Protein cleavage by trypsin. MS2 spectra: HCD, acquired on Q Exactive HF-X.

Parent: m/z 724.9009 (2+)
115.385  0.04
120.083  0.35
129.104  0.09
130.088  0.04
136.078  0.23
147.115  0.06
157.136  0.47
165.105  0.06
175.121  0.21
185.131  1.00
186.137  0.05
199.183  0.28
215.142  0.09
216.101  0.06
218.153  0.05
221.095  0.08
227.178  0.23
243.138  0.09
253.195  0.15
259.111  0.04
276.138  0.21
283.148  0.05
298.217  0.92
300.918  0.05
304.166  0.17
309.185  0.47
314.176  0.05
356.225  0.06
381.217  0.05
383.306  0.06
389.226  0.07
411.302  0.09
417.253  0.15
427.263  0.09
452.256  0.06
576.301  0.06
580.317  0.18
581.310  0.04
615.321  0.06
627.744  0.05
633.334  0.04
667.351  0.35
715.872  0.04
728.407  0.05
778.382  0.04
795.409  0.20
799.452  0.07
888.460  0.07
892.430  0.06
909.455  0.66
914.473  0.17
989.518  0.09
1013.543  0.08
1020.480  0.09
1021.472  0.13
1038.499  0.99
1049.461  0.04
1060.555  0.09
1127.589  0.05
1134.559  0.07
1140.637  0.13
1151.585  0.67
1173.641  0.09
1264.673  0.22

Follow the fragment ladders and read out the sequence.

Precursor record: m/z 724.9009 | charge 2+ | neutral mass 1447.787 Da.

y ladder, read from the C-terminal end, beginning with water plus a proton (19.018):
y1 175.121: +156.103 = R
y2 304.166: +129.045 = E
y3 417.253: +113.087 = L/I
y4 580.317: +163.064 = Y
y5 667.351: +87.034 = S
y6 795.409: +128.058 = Q
y7 909.455: +114.046 = N
y8 1038.499: +129.044 = E
y9 1151.585: +113.086 = L/I
y10 1264.673: +113.088 = L/I
Remaining mass between the last y ion and MH+: 184.12 = a gap (could be A + L/I, in either order)

b series | from N-terminus | start H+ (1.007):
b2 185.131: +184.124 = a gap (could be A + L/I, in either order)
b3 298.217: +113.086 = L/I
b4 411.302: +113.085 = L/I

Together the steps give (184.124 Da)LLENQSYLER, with each open stretch written as its mass. L stands for leucine or isoleucine, which have the same mass.

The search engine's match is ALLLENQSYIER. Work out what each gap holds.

184.124 Da is AL, whose residues add up to 184.121.
Calculated mass 1447.767 Da; observed 1447.787 Da.

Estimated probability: 0.99
Fragment matches: 175.121 y1; 304.166 y2; 417.253 y3; 580.317 y4; 667.351 y5; 795.409 y6; 909.455 y7; 1038.499 y8; 1151.585 y9; 576.301 y9²⁺; 1264.673 y10; 185.131 b2; 298.217 b3; 411.302 b4; 778.382 y6-NH3; 892.430 y7-NH3; 1020.480 y8-H2O; 1021.472 y8-NH3; 1134.559 y9-NH3; 157.136 a2; 383.306 a4; 199.183 internal LL-CO; 215.142 internal LE-CO; 216.101 internal QS; 227.178 internal LL; 243.138 internal LE; 356.225 internal LLE; 136.078 Imm-Y; 186.137 b2 M+1
Likely interfering peptide: YGTNVDALYAYAK, charge 2, m/z 724.87; its peaks: 147.115 y1; 218.153 y2; 221.095 b2; 381.217 y3; 452.256 y4; 615.321 y5; 728.407 y6; 914.473 y8; 1013.543 y9; 1127.589 y10